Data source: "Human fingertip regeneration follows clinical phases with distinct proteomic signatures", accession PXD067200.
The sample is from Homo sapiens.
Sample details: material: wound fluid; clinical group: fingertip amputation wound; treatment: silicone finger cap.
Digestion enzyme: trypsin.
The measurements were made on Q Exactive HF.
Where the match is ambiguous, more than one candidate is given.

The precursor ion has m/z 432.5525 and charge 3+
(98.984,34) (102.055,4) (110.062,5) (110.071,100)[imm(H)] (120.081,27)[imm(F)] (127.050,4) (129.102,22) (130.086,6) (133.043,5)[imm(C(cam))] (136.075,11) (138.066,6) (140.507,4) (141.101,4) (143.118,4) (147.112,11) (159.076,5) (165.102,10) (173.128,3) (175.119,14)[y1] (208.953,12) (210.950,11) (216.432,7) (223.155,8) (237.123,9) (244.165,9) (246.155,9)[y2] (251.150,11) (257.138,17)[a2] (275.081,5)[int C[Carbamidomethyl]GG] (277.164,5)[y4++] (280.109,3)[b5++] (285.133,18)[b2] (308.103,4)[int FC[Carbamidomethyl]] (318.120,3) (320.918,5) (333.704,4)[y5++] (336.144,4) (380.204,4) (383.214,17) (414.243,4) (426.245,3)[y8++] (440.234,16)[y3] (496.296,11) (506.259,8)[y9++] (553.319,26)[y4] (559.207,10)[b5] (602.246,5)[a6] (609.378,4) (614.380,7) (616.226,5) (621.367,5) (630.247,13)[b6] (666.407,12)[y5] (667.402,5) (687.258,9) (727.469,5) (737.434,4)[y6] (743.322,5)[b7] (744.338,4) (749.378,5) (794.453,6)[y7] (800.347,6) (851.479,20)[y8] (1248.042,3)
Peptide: HFC[Carbamidomethyl]GGALIH[Carbamidomethyl]AR (confidence 75%)